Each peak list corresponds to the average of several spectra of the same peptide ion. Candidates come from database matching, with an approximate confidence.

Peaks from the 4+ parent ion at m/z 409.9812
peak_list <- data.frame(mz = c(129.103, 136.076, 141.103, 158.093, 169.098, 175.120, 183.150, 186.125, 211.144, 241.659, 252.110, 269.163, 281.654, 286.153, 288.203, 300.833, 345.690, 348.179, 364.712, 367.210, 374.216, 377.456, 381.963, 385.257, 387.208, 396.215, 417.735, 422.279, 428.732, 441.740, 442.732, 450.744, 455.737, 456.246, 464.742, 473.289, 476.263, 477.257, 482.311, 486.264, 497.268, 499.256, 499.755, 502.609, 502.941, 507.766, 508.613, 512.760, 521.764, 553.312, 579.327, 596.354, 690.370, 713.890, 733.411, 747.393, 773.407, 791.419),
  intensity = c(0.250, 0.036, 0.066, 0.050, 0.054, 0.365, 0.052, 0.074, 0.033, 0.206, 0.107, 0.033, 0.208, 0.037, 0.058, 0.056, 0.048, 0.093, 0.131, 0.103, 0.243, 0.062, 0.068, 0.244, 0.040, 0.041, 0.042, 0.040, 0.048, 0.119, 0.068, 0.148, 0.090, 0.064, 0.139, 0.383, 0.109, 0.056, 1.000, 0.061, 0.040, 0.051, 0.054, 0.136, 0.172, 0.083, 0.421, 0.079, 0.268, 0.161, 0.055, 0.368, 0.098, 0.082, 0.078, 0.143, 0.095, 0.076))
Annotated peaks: y1 +R at 175.120, y2 +I at 288.203, y3 +P at 385.257, y4 +P at 482.311, y4^2+ at 241.659, y5 +N at 596.354, y6 +H at 733.411, y6^2+ at 367.210, y7^2+ +T at 417.735, y8^2+ +H at 486.264, y12^2+ at 713.890, y12^3+ at 476.263, y13^3+ +P at 508.613, b2 +IP at 211.144, y1-NH3 at 158.093, y5-NH3 at 579.327, y8-H2O^2+ at 477.257, a2 at 183.150, PA-CO internal at 141.103, PA internal at 169.098, HN internal at 252.110, PALRD internal at 553.312, PALRDH internal at 690.370
Proposed peptide: IPALRDHTHNPPIR [0.99]
Theoretical neutral mass: 1635.8958 Da
Protein: Disulfide-bond oxidoreductase YghU (yghU, Q46845)
Protein positions: 101-114
Species: Escherichia coli
Order not fixed by the main ion series: A3-D6

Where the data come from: Species of origin: Escherichia coli. Peptides were fragmented with HCD.